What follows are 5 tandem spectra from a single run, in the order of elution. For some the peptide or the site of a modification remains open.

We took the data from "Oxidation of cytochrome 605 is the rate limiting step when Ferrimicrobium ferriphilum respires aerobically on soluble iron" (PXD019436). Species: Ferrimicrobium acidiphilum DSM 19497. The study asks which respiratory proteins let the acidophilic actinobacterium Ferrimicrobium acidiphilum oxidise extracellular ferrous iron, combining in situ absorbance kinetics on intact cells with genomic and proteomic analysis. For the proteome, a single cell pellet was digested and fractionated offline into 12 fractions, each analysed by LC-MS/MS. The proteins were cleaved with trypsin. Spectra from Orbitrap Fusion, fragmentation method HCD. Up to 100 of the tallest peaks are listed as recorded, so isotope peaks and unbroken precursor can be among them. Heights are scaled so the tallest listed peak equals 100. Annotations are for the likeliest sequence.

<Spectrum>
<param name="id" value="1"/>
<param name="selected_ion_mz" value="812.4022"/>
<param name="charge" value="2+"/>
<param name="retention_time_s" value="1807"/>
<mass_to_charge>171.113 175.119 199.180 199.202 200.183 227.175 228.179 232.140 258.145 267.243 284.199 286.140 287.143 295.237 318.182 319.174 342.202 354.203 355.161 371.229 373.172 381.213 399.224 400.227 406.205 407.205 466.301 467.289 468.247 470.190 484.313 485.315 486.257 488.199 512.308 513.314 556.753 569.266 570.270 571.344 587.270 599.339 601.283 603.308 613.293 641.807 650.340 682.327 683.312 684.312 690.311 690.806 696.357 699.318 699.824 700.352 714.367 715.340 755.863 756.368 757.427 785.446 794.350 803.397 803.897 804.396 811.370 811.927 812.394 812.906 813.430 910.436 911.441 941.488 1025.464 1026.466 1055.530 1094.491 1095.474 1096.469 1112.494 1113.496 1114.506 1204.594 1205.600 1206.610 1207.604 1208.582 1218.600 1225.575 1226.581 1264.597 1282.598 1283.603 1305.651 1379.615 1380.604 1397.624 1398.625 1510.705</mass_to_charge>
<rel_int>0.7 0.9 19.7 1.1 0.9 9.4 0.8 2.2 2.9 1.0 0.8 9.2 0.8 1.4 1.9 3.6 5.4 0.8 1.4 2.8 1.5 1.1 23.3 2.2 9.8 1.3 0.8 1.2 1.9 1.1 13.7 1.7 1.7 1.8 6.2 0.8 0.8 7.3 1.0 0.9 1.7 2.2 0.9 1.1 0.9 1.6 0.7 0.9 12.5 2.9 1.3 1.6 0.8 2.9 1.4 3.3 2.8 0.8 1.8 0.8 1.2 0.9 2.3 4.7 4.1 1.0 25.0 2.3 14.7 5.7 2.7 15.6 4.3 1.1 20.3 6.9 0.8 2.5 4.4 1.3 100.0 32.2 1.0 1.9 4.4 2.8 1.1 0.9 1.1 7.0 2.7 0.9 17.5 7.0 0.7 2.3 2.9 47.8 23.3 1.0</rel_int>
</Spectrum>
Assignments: 175.119 y1, 232.140 y2, 319.174 y3, 406.205 y4, 569.266 y5, 683.312 y6, 910.436 y8, 1025.464 y9, 1112.494 y10, 556.753 y10++, 1225.575 y11, 613.293 y11++, 1282.598 y12, 641.807 y12++, 1397.624 y13, 699.318 y13++, 1510.705 y14, 755.863 y14++, 227.175 b2, 342.202 b3, 399.224 b4, 512.308 b5, 599.339 b6, 714.367 b7, 941.488 b9, 1055.530 b10, 1218.600 b11, 1094.491 y10-H2O, 1095.474 y10-NH3, 1264.597 y12-H2O, 1379.615 y13-H2O, 1380.604 y13-NH3, 690.311 y13-H2O++, 690.806 y13-NH3++, 381.213 b4-H2O, 696.357 b7-H2O, 199.180 a2, 371.229 a4, 484.313 a5, 571.344 a6, 803.397 parent-H2O++, 171.113 int. GI, 258.145 int. GIS, 286.140 int. IDG, 373.172 int. DGIS, 200.183 a2 isotope, 228.179 b2 isotope, 287.143 int. IDG isotope, 400.227 b4 isotope, 407.205 y4 isotope, 485.315 a5 isotope, 513.314 b5 isotope, 570.270 y5 isotope, 684.312 y6 isotope, 699.824 y13++ isotope, 756.368 y14++ isotope, 803.897 parent-H2O++ isotope, 804.396 parent-H2O++ 2nd isotope, 911.441 y8 isotope, 1026.466 y9 isotope, 1096.469 y10-NH3 isotope, 1113.496 y10 isotope, 1114.506 y10 2nd isotope, 1226.581 y11 isotope, 1283.603 y12 isotope, 1398.625 y13 isotope
Shortlist:
#1 LIDGISDVQNYSSGR: 0.99

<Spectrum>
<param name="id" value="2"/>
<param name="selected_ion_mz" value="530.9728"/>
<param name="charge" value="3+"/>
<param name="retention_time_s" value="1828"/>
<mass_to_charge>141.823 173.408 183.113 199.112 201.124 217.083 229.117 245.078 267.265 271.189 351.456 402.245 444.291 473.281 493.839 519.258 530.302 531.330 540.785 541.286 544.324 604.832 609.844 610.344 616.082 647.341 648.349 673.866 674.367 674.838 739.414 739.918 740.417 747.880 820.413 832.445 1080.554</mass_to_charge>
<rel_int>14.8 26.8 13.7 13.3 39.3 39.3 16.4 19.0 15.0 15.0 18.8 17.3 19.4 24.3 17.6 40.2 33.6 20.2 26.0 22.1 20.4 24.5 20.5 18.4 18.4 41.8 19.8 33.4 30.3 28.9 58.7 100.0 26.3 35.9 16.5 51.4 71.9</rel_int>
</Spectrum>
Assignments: 402.245 y3, 1080.554 y9, 540.785 y9++, 604.832 y10++, 739.414 y13++, 541.286 y9++ isotope, 739.918 y13++ isotope, 740.417 y13++ 2nd isotope
Shortlist:
#1 LGVLKPGLYTM[Oxidation]QVR: 0.90

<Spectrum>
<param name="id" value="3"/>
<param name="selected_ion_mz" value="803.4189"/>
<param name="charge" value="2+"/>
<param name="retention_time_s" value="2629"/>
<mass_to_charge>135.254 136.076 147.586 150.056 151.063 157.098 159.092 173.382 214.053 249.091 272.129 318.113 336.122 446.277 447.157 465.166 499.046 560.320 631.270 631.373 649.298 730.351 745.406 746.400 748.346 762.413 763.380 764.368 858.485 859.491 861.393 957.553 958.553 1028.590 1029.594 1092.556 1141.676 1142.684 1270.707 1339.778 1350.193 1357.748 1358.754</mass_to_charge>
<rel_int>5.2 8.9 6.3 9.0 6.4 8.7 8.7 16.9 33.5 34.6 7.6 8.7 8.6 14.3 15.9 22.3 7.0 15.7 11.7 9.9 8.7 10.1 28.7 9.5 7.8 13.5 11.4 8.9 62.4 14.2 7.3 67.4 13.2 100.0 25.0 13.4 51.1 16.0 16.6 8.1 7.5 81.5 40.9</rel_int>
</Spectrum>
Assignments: 446.277 y3, 560.320 y4, 745.406 y6, 858.485 y7, 957.553 y8, 1028.590 y9, 1141.676 y10, 1270.707 y11, 1357.748 y12, 249.091 b2, 336.122 b3, 465.166 b4, 318.113 b3-H2O, 447.157 b4-H2O, 631.270 b6-H2O, 730.351 b7-H2O, 159.092 W immonium, 859.491 y7 isotope, 958.553 y8 isotope, 1029.594 y9 isotope, 1142.684 y10 isotope, 1358.754 y12 isotope
Shortlist:
#1 TM[Oxidation]SELAVLNANWLK: 0.99

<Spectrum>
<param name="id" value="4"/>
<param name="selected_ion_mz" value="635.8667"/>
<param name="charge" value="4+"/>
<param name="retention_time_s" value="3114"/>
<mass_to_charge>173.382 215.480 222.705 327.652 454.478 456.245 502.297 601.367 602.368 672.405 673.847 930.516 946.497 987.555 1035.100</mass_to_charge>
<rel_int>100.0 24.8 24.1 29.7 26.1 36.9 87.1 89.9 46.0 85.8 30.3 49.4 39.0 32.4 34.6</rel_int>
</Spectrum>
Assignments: 502.297 y4, 601.367 y5, 672.405 y6, 456.245 b5, 602.368 y5 isotope
Shortlist:
#1 AALEAILSSYRPELIQLAVLVDR: 0.60
#2 anything else: 0.40

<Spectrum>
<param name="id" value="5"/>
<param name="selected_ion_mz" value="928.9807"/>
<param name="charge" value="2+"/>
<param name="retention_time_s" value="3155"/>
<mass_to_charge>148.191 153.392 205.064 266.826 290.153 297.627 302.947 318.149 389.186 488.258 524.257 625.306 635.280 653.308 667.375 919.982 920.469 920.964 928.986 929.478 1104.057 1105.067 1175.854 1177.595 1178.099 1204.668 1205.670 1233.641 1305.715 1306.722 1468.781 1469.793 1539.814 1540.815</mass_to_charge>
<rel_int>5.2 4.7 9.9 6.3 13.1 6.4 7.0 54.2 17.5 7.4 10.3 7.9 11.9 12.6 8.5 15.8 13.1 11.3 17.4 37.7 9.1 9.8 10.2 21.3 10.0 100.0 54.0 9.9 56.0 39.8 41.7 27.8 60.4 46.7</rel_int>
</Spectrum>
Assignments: 1204.668 y10, 1305.715 y11, 1468.781 y12, 1539.814 y13, 205.064 b2, 318.149 b3, 389.186 b4, 290.153 a3, 919.982 parent-H2O++, 920.469 parent-NH3++, 928.986 parent++, 920.964 parent-NH3++ isotope, 1205.670 y10 isotope, 1306.722 y11 isotope, 1469.793 y12 isotope, 1540.815 y13 isotope
Shortlist:
#1 M[Oxidation]GIAYTPIEIVDFMLK: 0.90